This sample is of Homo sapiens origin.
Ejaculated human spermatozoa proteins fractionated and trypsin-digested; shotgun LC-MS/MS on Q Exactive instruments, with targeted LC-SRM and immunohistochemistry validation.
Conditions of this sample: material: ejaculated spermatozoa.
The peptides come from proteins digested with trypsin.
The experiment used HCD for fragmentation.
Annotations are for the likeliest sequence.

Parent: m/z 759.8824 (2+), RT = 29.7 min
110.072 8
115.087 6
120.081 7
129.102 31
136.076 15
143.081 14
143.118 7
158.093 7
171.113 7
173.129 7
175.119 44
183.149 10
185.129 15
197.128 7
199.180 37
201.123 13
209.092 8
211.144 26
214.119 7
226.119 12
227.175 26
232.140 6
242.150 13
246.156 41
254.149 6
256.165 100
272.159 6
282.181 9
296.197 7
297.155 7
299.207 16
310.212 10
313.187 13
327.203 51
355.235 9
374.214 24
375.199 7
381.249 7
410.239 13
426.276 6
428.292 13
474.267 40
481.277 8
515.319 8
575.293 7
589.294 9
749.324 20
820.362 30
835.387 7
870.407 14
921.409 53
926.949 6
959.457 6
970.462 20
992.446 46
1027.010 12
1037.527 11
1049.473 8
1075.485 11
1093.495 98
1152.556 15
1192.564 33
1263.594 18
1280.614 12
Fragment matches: [(115.087, "a2+"), (143.081, "b2+"), (143.118, "int(AV-CO)"), (158.093, "y1-NH3+"), (171.113, "int(AV)"), (173.129, "int(VT-CO)"), (175.119, "y1+"), (185.129, "int(AL)"), (201.123, "int(VT)"), (246.156, "y2+"), (254.149, "int(AVT-H2O)"), (256.165, "b3+"), (272.159, "int(AVT)"), (299.207, "a4+"), (327.203, "b4+"), (355.235, "int(ALAV)"), (375.199, "y3+"), (426.276, "b5+"), (474.267, "y4+"), (589.294, "y5+"), (749.324, "y6+"), (820.362, "y7+"), (921.409, "y8+"), (992.446, "y9+"), (1075.485, "y10-H2O+"), (1093.495, "y10+"), (1192.564, "y11+"), (1263.594, "y12+")]
Possible identities:
1) AALAVTATAC[+57.0215]DVEAR, 99%
Modified residues: carbamidomethylation on C10
Formula: C62H107N19O23S
Error: -0.4 ppm
Protein: Armadillo repeat-containing protein 3 (ARMC3, Q5W041)
Residues: 459-473
Taxon: Homo sapiens
Neutral mass: 1517.750 Da
Order not fixed by the main ion series: none